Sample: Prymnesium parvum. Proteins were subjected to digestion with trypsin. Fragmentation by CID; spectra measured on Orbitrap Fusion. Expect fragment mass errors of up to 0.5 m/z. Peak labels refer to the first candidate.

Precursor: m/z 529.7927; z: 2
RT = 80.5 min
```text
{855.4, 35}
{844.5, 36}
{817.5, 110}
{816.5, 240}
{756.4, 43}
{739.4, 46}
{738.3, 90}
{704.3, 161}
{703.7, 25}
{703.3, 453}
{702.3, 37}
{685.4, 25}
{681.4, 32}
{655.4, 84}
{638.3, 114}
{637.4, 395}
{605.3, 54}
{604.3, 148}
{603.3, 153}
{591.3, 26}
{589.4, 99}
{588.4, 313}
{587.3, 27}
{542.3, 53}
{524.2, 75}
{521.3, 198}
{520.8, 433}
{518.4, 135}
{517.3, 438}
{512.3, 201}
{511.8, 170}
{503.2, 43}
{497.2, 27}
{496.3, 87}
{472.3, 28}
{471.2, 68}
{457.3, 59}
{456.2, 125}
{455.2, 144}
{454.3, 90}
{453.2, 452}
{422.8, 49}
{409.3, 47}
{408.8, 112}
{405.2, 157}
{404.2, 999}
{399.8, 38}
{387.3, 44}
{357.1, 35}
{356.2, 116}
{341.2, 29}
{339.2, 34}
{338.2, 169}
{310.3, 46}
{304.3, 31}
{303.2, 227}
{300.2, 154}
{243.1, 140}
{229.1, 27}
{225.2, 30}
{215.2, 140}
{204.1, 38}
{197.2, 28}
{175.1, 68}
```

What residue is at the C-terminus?
That is arginine (R).

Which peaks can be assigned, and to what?
- y1, 175.1
- a2, 215.2
- b2-H2O, 225.2
- b2, 243.1
- y2, 303.2
- b3-H2O, 338.2
- b3, 356.2
- b3+i, 357.1
- y3-NH3, 387.3
- y3, 404.2
- y3+i, 405.2
- y7^2, 408.8
- b4-H2O, 453.2
- b4-H2O+i, 454.3
- b4, 471.2
- b4+i, 472.3
- y4, 517.3
- y4+i, 518.4
- precursor-H2O^2, 520.8
- b5-H2O, 524.2
- b5, 542.3
- y5, 588.4
- y5+i, 589.4
- b6-H2O, 637.4
- b6-H2O+i, 638.3
- b6, 655.4
- y6-H2O, 685.4
- y6, 703.3
- b7-H2O, 738.3
- b7-H2O+i, 739.4
- b7, 756.4
- y7, 816.5
- y7+i, 817.5

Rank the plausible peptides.
  ELLDALTQR (prob. 0.99)

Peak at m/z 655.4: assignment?
Identity of m/z 655.4: b6 - the first 6 residues (ELLDAL), charge 1+.

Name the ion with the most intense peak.
m/z 404.2 is identified as y3, representing the last 3 residues (TQR), charge 1+.